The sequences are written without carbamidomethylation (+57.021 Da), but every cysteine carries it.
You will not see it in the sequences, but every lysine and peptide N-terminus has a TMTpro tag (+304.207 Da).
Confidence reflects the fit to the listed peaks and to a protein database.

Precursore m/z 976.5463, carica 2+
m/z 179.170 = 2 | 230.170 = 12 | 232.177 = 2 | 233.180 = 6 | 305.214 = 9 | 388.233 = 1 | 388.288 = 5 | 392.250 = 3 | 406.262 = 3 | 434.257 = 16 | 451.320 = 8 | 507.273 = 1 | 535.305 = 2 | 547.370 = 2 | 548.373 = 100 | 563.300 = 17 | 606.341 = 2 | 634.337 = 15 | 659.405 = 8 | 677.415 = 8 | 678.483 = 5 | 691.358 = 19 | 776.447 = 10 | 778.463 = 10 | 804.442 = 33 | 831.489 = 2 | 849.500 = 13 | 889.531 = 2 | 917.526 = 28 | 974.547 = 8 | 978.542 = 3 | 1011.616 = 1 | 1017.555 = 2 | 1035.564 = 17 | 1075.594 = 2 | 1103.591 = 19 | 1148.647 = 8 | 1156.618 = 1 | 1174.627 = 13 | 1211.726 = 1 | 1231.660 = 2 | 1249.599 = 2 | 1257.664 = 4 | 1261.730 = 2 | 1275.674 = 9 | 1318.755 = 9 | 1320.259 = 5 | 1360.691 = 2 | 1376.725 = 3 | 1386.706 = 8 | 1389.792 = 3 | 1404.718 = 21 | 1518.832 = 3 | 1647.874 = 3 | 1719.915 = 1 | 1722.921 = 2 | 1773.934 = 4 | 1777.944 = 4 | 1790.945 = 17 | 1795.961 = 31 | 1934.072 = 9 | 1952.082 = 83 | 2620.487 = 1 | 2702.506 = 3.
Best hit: EEAGLLGEATEPK - 99%
Formula: C73[13C]14H144N16[15N]4O29; Mass error: +1.1 ppm; Explained intensity: 80%; Bond coverage: 12 of 12; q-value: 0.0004; Neutral mass: 1951.078 Da; Residues the ladder does not order: none
Fragment assignments:
m/z 179.170 = 2 none | 230.170 = 12 none | 232.177 = 2 none | 233.180 = 6 none | 305.214 = 9 tag ion | 388.233 = 1 none | 388.288 = 5 none | 392.250 = 3 none | 406.262 = 3 a1 | 434.257 = 16 b1 | 451.320 = 8 y1 | 507.273 = 1 none | 535.305 = 2 a2 | 547.370 = 2 none | 548.373 = 100 y2 | 563.300 = 17 b2 | 606.341 = 2 a3 | 634.337 = 15 b3 | 659.405 = 8 y3-H2O | 677.415 = 8 y3 | 678.483 = 5 none | 691.358 = 19 b4 | 776.447 = 10 a5 | 778.463 = 10 y4 | 804.442 = 33 b5 | 831.489 = 2 y5-H2O | 849.500 = 13 y5 | 889.531 = 2 a6 | 917.526 = 28 b6 | 974.547 = 8 b7 | 978.542 = 3 y6 | 1011.616 = 1 none | 1017.555 = 2 y7-H2O | 1035.564 = 17 y7 | 1075.594 = 2 a8 | 1103.591 = 19 b8 | 1148.647 = 8 y8 | 1156.618 = 1 b9-H2O | 1174.627 = 13 b9 | 1211.726 = 1 none | 1231.660 = 2 none | 1249.599 = 2 none | 1257.664 = 4 b10-H2O | 1261.730 = 2 y9 | 1275.674 = 9 b10 | 1318.755 = 9 y10 | 1320.259 = 5 none | 1360.691 = 2 none | 1376.725 = 3 a11 | 1386.706 = 8 b11-H2O | 1389.792 = 3 y11 | 1404.718 = 21 b11 | 1518.832 = 3 y12 | 1647.874 = 3 none | 1719.915 = 1 none | 1722.921 = 2 none | 1773.934 = 4 none | 1777.944 = 4 none | 1790.945 = 17 none | 1795.961 = 31 none | 1934.072 = 9 none | 1952.082 = 83 prec | 2620.487 = 1 none | 2702.506 = 3 none.

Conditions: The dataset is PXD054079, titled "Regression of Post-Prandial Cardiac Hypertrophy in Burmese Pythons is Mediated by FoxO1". organism=Python bivittatus. Experimental condition: material: heart ventricle tissue; mixed: pooled feeding timepoints (TMT multiplex). The protein sample was treated with trypsin for digestion. The experiment used Q Exactive HF-X as its mass spectrometer. Where isotope peaks gave a fragment's charge, it was converted to its singly charged m/z.